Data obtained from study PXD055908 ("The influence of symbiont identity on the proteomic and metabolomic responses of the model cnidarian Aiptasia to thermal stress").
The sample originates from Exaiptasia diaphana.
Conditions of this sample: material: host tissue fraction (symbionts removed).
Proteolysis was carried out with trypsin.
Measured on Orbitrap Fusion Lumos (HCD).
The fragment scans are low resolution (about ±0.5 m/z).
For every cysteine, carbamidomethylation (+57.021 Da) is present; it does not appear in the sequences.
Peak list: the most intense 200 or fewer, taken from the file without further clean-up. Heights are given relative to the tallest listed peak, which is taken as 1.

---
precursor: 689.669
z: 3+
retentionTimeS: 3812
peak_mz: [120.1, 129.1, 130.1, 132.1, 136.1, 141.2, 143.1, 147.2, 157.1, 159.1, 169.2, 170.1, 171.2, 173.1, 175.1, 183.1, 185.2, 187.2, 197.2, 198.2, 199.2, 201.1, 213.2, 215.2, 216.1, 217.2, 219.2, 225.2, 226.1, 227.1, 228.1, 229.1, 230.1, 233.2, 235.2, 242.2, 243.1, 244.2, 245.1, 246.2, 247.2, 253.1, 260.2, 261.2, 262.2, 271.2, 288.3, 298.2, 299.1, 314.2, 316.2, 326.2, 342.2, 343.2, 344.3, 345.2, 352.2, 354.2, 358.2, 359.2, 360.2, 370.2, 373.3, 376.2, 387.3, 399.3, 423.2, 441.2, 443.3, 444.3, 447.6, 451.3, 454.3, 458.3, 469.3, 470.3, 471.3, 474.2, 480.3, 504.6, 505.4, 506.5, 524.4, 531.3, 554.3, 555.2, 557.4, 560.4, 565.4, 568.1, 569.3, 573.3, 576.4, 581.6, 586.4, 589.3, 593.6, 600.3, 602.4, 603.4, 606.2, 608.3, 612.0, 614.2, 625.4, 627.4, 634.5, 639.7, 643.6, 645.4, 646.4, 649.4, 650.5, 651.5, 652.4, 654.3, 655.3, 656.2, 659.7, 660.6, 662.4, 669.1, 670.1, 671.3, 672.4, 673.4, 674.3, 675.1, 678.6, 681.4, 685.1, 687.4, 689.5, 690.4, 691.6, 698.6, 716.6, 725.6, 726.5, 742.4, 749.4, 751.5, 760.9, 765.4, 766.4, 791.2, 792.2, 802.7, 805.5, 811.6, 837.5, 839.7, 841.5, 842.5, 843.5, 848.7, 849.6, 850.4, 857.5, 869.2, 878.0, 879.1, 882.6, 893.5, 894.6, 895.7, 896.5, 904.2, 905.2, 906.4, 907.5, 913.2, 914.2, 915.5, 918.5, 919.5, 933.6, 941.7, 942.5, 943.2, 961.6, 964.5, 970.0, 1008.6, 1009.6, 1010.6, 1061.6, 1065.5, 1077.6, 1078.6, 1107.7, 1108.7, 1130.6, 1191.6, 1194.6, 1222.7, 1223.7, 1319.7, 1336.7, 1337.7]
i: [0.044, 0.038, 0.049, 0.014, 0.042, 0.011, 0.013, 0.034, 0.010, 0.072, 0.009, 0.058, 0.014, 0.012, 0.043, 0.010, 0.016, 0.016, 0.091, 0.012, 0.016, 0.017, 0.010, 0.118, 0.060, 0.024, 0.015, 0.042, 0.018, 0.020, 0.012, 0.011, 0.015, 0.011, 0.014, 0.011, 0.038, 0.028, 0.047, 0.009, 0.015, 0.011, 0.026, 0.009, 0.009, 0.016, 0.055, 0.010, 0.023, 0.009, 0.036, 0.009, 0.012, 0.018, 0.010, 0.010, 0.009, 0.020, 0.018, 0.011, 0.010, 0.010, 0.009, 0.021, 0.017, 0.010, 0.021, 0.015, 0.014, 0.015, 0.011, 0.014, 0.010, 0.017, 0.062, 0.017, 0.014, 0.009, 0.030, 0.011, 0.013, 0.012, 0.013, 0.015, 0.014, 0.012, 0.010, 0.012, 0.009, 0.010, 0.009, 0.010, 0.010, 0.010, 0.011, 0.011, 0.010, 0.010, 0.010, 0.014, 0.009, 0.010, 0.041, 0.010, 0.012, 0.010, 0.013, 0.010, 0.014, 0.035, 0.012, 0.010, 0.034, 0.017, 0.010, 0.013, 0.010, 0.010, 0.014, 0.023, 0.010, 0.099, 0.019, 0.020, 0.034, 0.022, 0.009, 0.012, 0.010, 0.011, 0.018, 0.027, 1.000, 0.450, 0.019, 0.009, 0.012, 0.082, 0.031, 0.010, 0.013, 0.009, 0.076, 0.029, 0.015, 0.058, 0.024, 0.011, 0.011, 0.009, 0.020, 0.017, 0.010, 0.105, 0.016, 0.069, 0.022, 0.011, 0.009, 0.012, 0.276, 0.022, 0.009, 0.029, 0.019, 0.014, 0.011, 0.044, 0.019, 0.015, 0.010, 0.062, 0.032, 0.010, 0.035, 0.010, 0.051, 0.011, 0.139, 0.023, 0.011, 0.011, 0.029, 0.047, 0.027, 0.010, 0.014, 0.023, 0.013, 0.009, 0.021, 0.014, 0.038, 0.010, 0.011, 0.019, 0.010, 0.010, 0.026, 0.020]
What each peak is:
| m/z | ion |
|---|---|
| 147.2 | y1 |
| 260.2 | y2 |
| 423.2 | y3 |
| 480.3 | y4 |
| 650.5 | y6 |
| 765.4 | y7 |
| 893.5 | y8 |
| 1008.6 | y9 |
| 1107.7 | y10 |
| 1222.7 | y11 |
| 612.0 | y11 2+ |
| 1336.7 | y12 |
| 669.1 | y12 2+ |
| 725.6 | y13 2+ |
| 791.2 | y14 2+ |
| 848.7 | y15 2+ |
| 913.2 | y16 2+ |
| 243.1 | b2 |
| 129.1 | y1-H2O |
| 130.1 | y1-NH3 |
| 225.2 | b2-H2O |
| 469.3 | b4-H2O |
| 942.5 | b8-H2O |
| 215.2 | a2 |
| 136.1 | immonium Y |
| 470.3 | b4-H2O isotope |
| 651.5 | y6 isotope |
| 766.4 | y7 isotope |
| 894.6 | y8 isotope |
| 1009.6 | y9 isotope |
| 1108.7 | y10 isotope |
| 1223.7 | y11 isotope |
| 1337.7 | y12 isotope |
Call: ELEDMINDVDKDGLGYIK, firm
Mods: none | Theoretical neutral mass: 2065.9878 Da | Backbone bonds with an ion: 15 of 17 | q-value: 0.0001 | Protein: EF-hand domain-containing protein (A0A913YXA9) | Position in protein: 199-216 | Species: Exaiptasia diaphana | Stretches of unproven order: E1-L2, G13-L14